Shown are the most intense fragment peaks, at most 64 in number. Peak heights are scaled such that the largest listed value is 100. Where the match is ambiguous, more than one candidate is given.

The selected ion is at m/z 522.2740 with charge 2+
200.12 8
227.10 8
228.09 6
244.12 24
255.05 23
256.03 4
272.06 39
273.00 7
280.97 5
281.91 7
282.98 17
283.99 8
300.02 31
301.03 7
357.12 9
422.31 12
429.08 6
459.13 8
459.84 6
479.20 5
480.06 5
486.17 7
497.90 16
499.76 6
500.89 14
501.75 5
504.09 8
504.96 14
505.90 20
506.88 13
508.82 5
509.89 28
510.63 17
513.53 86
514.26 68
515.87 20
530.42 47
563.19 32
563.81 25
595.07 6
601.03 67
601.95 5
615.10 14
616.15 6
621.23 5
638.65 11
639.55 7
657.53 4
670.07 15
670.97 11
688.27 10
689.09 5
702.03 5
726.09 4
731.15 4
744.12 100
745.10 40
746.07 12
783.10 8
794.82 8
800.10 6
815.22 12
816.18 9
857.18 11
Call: WLEEELPK
Confidence: high, 99%
Modifications: none
Explained intensity: 36%
Bond coverage: 6 of 7
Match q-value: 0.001
Precursor neutral mass: 1042.533 Da
Order taken from the database: P7-K8
Matched peaks: 244.12 = y2, 272.06 = a2, 281.91 = b2-H2O, 300.02 = b2, 357.12 = y3, 429.08 = b3, 486.17 = y4, 513.53 = precursor-H2O 2+, 615.10 = y5, 616.15 = y5 isotope, 744.12 = y6, 745.10 = y6 isotope, 800.10 = b6, 857.18 = y7

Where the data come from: Enzymatic digestion was performed using trypsin. Peptide fragmentation: CID. Fragment m/z values are accurate only to about 0.5.